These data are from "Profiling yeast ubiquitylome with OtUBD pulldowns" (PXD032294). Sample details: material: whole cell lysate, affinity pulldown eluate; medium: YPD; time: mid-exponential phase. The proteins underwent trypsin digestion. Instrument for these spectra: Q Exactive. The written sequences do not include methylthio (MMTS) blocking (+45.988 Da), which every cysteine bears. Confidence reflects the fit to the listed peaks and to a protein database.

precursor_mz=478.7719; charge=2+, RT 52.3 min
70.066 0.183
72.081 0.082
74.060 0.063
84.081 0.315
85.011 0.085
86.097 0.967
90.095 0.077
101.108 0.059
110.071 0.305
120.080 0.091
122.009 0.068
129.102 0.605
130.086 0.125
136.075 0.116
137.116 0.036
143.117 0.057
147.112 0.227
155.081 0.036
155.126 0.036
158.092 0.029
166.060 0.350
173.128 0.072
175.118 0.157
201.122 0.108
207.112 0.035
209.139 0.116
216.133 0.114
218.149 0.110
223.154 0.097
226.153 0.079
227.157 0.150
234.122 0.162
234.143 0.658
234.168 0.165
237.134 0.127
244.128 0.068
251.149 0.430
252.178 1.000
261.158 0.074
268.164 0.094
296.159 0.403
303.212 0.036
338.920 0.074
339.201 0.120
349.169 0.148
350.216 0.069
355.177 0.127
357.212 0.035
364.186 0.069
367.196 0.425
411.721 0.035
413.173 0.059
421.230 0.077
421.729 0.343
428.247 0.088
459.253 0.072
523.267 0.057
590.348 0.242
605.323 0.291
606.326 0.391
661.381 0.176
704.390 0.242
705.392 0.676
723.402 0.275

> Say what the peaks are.
147.112 -> y1; 234.143 -> y2; 349.169 -> y3; 590.348 -> y5; 661.381 -> y6; 296.159 -> b3; 367.196 -> b4; 723.402 -> b7; 129.102 -> y1-H2O; 130.086 -> y1-NH3; 216.133 -> y2-H2O; 459.253 -> y4-H2O; 705.392 -> b7-H2O; 155.081 -> a2; 268.164 -> a3; 339.201 -> a4; 357.212 -> internal-IKD; 428.247 -> internal-AIKD; 84.081 -> imm(K-NH3); 86.097 -> imm(L/I); 101.108 -> imm(K)

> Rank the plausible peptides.
[Gln->pyro-Glu]-QALAIKDSK, very strong, 98%